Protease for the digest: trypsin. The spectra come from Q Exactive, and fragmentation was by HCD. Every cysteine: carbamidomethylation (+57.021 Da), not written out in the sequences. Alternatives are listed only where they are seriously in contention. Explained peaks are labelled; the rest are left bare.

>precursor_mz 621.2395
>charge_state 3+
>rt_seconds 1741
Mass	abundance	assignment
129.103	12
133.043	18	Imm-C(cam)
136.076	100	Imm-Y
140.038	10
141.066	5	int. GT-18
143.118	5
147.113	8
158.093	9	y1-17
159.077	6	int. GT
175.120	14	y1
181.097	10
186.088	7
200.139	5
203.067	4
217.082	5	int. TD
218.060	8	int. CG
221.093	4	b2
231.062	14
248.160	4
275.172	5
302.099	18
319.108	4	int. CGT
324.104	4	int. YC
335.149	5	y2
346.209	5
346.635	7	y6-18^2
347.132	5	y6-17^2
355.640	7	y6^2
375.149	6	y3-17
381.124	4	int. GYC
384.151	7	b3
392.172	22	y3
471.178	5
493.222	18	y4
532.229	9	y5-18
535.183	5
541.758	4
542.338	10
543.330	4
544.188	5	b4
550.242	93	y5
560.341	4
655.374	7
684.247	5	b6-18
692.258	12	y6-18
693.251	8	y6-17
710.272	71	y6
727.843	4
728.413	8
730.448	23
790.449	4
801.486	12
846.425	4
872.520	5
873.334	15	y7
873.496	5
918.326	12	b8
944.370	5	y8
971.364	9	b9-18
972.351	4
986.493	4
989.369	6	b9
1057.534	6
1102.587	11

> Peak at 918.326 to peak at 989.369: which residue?
Subtraction gives 71.043, which matches the residue mass of alanine (A) (71.037).

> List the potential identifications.
1) YGYCGTTDAYCGTGCR (90%)